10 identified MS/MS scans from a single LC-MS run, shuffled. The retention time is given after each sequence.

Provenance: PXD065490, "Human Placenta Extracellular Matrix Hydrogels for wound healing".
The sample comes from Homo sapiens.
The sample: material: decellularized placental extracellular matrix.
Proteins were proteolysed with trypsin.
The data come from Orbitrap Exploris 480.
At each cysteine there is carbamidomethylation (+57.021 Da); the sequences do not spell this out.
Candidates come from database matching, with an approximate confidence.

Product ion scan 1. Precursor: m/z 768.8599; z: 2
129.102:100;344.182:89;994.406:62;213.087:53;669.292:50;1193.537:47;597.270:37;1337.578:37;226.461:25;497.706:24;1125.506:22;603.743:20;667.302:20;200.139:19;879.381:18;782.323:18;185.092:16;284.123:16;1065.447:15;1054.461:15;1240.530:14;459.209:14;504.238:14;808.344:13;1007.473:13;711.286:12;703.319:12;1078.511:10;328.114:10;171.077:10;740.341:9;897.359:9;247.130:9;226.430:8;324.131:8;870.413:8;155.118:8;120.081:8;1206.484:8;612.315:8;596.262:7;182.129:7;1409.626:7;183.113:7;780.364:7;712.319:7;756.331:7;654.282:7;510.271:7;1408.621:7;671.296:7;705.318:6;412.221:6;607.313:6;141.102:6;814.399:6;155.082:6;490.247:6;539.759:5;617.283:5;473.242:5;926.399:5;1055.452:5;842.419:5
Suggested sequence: KAPDAGGCLHADPDL
How sure: 0.99
Peak labels: [(182.129, "b2-H2O"), (183.113, "b2-NH3"), (185.092, "int. PD-CO"), (200.139, "b2"), (213.087, "int. PD"), (247.130, "y2"), (284.123, "int. APD"), (324.131, "int. HAD"), (328.114, "int. DPD"), (344.182, "y3"), (412.221, "b4"), (459.209, "y4"), (504.238, "b10++"), (539.759, "b11++"), (597.270, "b12++"), (667.302, "y6"), (669.292, "y13++"), (703.319, "b14++"), (842.419, "a9"), (870.413, "b9"), (1007.473, "b10"), (1054.461, "y10"), (1078.511, "b11"), (1125.506, "y11"), (1193.537, "b12"), (1240.530, "y12"), (1337.578, "y13"), (1408.621, "y14"), (1409.626, "y14 isotope")]
RT (min): 12.4

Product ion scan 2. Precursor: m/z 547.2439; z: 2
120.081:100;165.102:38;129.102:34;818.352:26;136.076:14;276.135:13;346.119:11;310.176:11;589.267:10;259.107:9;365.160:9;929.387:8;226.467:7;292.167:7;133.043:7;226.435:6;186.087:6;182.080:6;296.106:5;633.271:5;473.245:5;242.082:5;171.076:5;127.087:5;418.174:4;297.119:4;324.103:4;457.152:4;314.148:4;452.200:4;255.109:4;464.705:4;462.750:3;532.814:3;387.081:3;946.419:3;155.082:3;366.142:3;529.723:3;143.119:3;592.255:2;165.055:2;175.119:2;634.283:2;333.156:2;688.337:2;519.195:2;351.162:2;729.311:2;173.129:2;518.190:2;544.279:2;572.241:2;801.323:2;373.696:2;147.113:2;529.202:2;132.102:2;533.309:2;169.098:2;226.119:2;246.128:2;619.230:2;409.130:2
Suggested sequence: FQGQCYKY
How sure: 0.99
Peak labels: [(120.081, "imm. F"), (133.043, "imm. C(cam)"), (136.076, "imm. Y"), (182.080, "y1"), (186.087, "int. QG"), (259.107, "b2-NH3"), (276.135, "b2"), (292.167, "y2-H2O"), (296.106, "int. CY-CO"), (310.176, "y2"), (314.148, "int. QGQ"), (324.103, "int. CY"), (333.156, "b3"), (346.119, "int. GQC"), (452.200, "int. CYK"), (473.245, "y3"), (633.271, "y4"), (801.323, "y6-NH3"), (818.352, "y6"), (929.387, "y7-NH3"), (946.419, "y7")]
RT (min): 10.4

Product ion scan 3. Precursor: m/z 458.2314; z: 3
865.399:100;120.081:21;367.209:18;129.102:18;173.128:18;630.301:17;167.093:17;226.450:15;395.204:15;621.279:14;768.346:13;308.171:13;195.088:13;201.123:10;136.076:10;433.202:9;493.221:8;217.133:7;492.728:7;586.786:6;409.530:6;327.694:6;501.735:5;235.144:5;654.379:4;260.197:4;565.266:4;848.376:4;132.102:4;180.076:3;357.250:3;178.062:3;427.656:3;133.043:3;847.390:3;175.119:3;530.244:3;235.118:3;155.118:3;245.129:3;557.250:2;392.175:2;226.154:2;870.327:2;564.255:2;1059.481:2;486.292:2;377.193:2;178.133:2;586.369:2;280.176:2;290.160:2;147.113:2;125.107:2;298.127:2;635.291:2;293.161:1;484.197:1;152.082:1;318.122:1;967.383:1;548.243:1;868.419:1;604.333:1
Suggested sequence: LSLGHPFGATGCR
How sure: 0.99
Peak labels: [(120.081, "imm. F"), (133.043, "imm. C(cam)"), (167.093, "int. GH-CO"), (173.128, "a2"), (175.119, "y1"), (195.088, "int. GH"), (201.123, "b2"), (217.133, "int. PF-CO"), (235.118, "int. HP"), (245.129, "int. PF"), (308.171, "int. LGH"), (318.122, "y2-NH3"), (392.175, "y3"), (395.204, "int. SLGH"), (433.202, "y8++"), (492.728, "y9-H2O++"), (493.221, "y4"), (501.735, "y9++"), (530.244, "y10++"), (564.255, "y5"), (586.786, "y11++"), (621.279, "y6"), (630.301, "y12++"), (768.346, "y7"), (847.390, "y8-H2O"), (848.376, "y8-NH3"), (865.399, "y8"), (1059.481, "y10")]
RT (min): 15.6

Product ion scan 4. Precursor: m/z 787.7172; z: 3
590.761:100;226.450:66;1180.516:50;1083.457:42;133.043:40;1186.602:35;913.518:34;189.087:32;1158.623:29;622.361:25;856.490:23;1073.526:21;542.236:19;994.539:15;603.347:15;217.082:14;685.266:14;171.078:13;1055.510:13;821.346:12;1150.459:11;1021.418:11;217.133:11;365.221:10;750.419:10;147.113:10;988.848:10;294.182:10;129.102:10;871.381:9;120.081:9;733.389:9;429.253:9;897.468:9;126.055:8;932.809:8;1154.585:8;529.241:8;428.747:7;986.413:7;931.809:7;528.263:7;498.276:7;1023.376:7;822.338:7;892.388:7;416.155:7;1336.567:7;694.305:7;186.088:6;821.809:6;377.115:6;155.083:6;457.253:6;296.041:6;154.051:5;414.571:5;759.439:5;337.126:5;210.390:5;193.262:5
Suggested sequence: DHYLYEAEEANLGPGVSIVER
How sure: 0.99
Peak labels: [(416.155, "b3"), (428.747, "y8++"), (457.253, "y9++"), (529.241, "b4"), (603.347, "y5"), (759.439, "y7"), (821.346, "b6"), (856.490, "y8"), (871.381, "b16-NH3++"), (892.388, "b7"), (913.518, "y9"), (1021.418, "b8"), (1150.459, "b9")]
RT (min): 95.2

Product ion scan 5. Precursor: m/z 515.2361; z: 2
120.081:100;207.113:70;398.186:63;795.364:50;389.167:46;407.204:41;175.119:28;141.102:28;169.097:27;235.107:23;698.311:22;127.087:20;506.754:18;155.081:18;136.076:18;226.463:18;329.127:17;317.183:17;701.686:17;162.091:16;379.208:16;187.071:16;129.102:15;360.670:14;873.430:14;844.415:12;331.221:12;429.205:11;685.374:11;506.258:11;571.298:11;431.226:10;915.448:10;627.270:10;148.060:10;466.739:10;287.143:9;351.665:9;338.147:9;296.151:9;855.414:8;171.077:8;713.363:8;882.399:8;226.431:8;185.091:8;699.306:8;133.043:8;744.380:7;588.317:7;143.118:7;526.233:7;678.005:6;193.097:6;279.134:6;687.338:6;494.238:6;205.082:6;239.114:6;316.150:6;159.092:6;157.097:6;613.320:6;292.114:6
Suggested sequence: FSPATHPSEG
How sure: 0.99
Peak labels: [(120.081, "imm. F"), (141.102, "int. PA-CO"), (157.097, "int. SP-CO"), (169.097, "int. PA"), (185.091, "int. SP"), (187.071, "y2-H2O"), (205.082, "y2"), (207.113, "a2"), (235.107, "b2"), (239.114, "int. TH"), (292.114, "y3"), (389.167, "y4"), (398.186, "y8++"), (407.204, "int. PATH"), (627.270, "y6"), (698.311, "y7"), (795.364, "y8"), (882.399, "y9")]
RT (min): 7.2

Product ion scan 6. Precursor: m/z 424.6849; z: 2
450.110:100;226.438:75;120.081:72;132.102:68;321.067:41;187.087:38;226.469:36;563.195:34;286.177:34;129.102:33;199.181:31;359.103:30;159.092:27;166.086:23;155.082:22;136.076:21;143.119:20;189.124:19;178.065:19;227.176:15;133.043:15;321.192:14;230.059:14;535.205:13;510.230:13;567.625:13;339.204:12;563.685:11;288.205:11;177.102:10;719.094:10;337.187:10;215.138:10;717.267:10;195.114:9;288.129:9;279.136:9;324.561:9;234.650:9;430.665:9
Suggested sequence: CCELPGL
How sure: 0.95
Peak labels: [(132.102, "y1"), (133.043, "a1"), (189.124, "y2"), (286.177, "y3"), (321.067, "b2"), (450.110, "b3"), (563.195, "b4"), (717.267, "b6")]
RT (min): 32.5

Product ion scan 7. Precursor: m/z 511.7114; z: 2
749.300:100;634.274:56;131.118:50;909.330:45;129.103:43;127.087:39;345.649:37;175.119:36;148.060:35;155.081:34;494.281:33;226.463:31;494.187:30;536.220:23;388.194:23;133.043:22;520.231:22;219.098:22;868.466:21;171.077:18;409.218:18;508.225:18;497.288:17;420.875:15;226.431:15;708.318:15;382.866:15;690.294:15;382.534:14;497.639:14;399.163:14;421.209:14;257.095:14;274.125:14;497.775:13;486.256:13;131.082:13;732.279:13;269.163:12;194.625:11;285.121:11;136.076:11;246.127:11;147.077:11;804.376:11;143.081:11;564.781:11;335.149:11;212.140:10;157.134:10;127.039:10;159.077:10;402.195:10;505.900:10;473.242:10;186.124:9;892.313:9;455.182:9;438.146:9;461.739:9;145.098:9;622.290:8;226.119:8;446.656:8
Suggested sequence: LCDNGQCR
How sure: 0.99
Peak labels: [(133.043, "imm. C(cam)"), (175.119, "y1"), (246.127, "a2"), (274.125, "b2"), (335.149, "y2"), (446.656, "y7-NH3++"), (520.231, "y4"), (634.274, "y5"), (732.279, "y6-NH3"), (749.300, "y6"), (892.313, "y7-NH3"), (909.330, "y7")]
RT (min): 5.9

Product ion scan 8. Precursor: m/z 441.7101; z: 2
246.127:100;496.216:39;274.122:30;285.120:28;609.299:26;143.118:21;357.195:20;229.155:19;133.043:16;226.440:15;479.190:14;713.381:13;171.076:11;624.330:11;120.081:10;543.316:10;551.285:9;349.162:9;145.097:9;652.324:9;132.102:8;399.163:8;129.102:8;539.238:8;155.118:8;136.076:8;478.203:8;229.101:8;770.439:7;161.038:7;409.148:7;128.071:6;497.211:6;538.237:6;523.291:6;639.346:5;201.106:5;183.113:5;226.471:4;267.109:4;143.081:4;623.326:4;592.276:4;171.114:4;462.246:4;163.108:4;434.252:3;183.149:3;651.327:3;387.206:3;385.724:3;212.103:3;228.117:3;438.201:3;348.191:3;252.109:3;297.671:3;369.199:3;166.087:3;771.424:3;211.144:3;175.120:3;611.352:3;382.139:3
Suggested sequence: CIIPNHE
How sure: 0.95
Peak labels: [(133.043, "a1"), (183.149, "int. IP-CO"), (211.144, "int. IP"), (212.103, "int. PN"), (246.127, "a2"), (252.109, "int. NH"), (267.109, "y2-H2O"), (274.122, "b2"), (285.120, "y2"), (349.162, "int. PNH"), (369.199, "b3-H2O"), (382.139, "y3-NH3"), (387.206, "b3"), (399.163, "y3"), (462.246, "int. IPNH"), (478.203, "y4-H2O"), (479.190, "y4-NH3"), (496.216, "y4"), (592.276, "y5-NH3"), (609.299, "y5")]
RT (min): 9.9

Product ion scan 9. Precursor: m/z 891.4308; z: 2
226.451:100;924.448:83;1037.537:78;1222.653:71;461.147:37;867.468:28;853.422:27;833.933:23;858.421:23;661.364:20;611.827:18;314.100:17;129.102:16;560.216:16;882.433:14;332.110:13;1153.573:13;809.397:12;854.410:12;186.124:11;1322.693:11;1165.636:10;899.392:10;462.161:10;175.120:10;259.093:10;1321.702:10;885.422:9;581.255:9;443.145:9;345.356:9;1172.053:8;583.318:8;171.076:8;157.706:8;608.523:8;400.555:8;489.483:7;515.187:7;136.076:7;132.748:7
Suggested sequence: DSEEVGKIASNSATAFR
How sure: 0.90
Peak labels: [(175.120, "y1"), (186.124, "int. GK"), (259.093, "int. EE"), (314.100, "b3-H2O"), (332.110, "b3"), (443.145, "b4-H2O"), (461.147, "b4"), (560.216, "b5"), (583.318, "y11++"), (611.827, "y12++"), (661.364, "y13++"), (833.933, "y16++"), (853.422, "y8"), (858.421, "b8"), (882.433, "p-H2O++"), (924.448, "y9"), (1037.537, "y10"), (1165.636, "y11"), (1222.653, "y12"), (1321.702, "y13")]
RT (min): 90.0

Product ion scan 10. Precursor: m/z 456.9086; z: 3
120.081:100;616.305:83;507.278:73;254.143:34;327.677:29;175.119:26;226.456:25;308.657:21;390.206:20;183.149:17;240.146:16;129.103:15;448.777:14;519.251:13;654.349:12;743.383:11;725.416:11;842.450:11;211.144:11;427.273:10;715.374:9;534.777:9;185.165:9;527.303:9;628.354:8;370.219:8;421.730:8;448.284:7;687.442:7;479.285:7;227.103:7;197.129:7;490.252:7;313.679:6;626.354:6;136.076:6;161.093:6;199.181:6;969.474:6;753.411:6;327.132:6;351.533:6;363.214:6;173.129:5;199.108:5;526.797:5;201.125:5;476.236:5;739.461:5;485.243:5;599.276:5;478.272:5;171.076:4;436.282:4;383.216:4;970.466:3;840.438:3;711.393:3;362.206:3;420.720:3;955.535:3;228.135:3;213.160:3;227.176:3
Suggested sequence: RVNHFVPEAGSR
How sure: 0.99
Peak labels: [(120.081, "b2-NH3++"), (175.119, "y1"), (197.129, "int. VP"), (199.108, "int. PE-CO"), (227.103, "int. PE"), (254.143, "b4++"), (308.657, "y6++"), (327.677, "b5++"), (370.219, "b3"), (390.206, "y4"), (479.285, "a4"), (507.278, "b4"), (519.251, "y5"), (599.276, "y6-NH3"), (616.305, "y6"), (626.354, "a5"), (654.349, "b5"), (715.374, "y7"), (725.416, "a6"), (753.411, "b6")]
RT (min): 97.3